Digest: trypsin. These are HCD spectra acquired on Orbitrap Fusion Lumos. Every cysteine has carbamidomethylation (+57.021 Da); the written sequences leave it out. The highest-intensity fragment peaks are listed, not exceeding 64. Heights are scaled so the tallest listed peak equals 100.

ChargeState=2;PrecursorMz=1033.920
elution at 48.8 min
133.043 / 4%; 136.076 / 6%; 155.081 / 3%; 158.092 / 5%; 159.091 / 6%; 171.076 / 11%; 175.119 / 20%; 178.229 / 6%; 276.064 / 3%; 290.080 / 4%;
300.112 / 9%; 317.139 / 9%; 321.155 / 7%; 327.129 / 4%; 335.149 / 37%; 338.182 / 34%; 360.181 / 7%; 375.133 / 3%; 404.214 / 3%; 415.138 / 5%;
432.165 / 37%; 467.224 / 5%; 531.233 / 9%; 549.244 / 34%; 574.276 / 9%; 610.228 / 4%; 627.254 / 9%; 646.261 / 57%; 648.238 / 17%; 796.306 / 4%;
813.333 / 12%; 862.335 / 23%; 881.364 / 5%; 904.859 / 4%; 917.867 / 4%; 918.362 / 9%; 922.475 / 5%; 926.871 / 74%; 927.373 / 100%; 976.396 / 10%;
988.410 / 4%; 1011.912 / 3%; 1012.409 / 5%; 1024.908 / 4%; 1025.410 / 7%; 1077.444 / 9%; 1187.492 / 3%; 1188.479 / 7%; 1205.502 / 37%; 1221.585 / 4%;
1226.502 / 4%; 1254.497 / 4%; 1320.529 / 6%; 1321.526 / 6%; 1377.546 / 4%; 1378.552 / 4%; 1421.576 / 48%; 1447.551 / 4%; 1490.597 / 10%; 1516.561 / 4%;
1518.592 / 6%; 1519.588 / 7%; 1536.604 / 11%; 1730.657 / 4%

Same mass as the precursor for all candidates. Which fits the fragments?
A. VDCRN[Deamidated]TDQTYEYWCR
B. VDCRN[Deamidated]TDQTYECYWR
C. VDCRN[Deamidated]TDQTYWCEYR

Selected: C, VDCRN[Deamidated]TDQTYWCEYR. Matching the b and y ions to the spectrum gives 15 for A, 14 for B and 17 for C.

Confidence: very strong
What each peak is: 175.119 y1; 338.182 y2; 467.224 y3; 627.254 y4; 813.333 y5; 976.396 y6; 1077.444 y7; 1205.502 y8; 1320.529 y9; 1421.576 y10; 1536.604 y11; 926.871 y13 2+; 375.133 b3; 531.233 b4; 646.261 b5; 862.335 b7; 1254.497 b10; 158.092 y1-NH3; 321.155 y2-NH3; 610.228 y4-NH3; 796.306 y5-NH3; 1187.492 y8-H2O; 1188.479 y8-NH3; 1518.592 y11-H2O; 1519.588 y11-NH3; 917.867 y13-H2O 2+; 918.362 y13-NH3 2+; 1226.502 a10; 1024.908 parent-H2O 2+; 1025.410 parent-NH3 2+; 276.064 int. DC; 290.080 int. CE; 317.139 int. CR; 432.165 int. DCR; 133.043 immonium C(cam); 136.076 immonium Y; 159.091 immonium W; 927.373 y13 2+ isotope; 1321.526 y9 isotope